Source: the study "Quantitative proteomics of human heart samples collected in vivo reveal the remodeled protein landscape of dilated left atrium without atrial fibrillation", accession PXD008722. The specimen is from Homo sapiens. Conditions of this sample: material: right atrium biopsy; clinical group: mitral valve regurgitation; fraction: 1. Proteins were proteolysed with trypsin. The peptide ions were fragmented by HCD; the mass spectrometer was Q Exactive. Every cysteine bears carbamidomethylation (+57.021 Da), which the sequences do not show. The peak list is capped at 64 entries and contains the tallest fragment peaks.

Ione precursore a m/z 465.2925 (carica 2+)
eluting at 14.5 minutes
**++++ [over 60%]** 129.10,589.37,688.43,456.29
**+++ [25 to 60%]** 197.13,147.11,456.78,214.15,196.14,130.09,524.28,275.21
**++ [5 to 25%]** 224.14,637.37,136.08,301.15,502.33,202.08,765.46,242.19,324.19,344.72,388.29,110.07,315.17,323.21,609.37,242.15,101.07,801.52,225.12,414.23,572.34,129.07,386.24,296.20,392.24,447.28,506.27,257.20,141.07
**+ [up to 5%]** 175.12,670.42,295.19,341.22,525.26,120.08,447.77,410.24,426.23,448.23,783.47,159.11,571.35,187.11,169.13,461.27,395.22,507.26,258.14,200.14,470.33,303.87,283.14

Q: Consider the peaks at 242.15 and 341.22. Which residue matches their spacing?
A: Between the peaks lies a gap of 99.07, matching valine (V), for which the residue mass is 99.07.

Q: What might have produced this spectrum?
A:
#1 QLVSNLKK, 99%

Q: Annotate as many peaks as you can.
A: [(101.07, "a1"), (129.10, "y1-H2O"), (130.09, "y1-NH3"), (147.11, "y1"), (159.11, "int. VS-CO"), (187.11, "int. VS"), (202.08, "int. SN"), (214.15, "a2"), (224.14, "b2-H2O"), (225.12, "b2-NH3"), (242.15, "b2"), (242.19, "int. LK"), (257.20, "y2-H2O"), (275.21, "y2"), (283.14, "int. VSN-H2O"), (295.19, "y5++"), (301.15, "int. VSN"), (315.17, "int. SNL"), (323.21, "b3-H2O"), (324.19, "b3-NH3"), (341.22, "b3"), (344.72, "y6++"), (388.29, "y3"), (392.24, "b7++"), (410.24, "b4-H2O"), (414.23, "int. LVSN"), (456.29, "precursor-H2O++"), (456.78, "precursor-NH3++"), (502.33, "y4"), (524.28, "b5-H2O"), (525.26, "b5-NH3"), (571.35, "y5-H2O"), (572.34, "y5-NH3"), (589.37, "y5"), (637.37, "b6-H2O"), (670.42, "y6-H2O"), (688.43, "y6"), (765.46, "b7-H2O"), (783.47, "b7"), (801.52, "y7")]

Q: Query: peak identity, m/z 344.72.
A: The peak at m/z 344.72 is assigned to y6++, which represents the last 6 residues (VSNLKK), charge 2+.